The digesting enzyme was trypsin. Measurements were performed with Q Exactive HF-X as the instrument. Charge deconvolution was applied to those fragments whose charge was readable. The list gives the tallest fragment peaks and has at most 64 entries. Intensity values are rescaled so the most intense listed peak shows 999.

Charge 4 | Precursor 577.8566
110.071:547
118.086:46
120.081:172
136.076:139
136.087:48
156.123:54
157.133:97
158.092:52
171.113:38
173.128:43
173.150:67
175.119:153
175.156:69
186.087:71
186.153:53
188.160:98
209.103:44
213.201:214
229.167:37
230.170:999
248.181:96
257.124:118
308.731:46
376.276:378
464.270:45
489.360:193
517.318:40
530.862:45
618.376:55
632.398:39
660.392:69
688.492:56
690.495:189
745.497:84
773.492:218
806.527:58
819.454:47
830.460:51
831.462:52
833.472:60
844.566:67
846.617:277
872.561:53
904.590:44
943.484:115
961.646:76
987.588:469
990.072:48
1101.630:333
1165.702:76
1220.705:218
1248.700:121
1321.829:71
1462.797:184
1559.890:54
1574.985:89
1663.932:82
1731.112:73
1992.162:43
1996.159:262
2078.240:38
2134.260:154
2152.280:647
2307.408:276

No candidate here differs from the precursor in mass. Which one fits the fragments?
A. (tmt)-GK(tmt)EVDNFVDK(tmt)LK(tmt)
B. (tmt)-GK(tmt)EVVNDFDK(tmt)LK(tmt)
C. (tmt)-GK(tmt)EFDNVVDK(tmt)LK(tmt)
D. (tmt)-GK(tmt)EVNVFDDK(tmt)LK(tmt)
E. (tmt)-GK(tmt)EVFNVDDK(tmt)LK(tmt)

Option A: (tmt)-GK(tmt)EVDNFVDK(tmt)LK(tmt). Matched fragment ions of the b and y series: 12 for A, 7 for B, 8 for C, 7 for D and 7 for E.

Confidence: very high
Annotated peaks: 230.170 (whole tag); 987.588 (b5); 376.276 (y1); 1101.630 (b6); 846.617 (y3); 773.492 (b3); 1220.705 (a7); 489.360 (y2); 1462.797 (b9); 120.081 (imm(F)); 1248.700 (b7); 745.497 (a3); 961.646 (y4); 1321.829 (y7); 844.566 (a4); 872.561 (b4); 530.862 (y5++)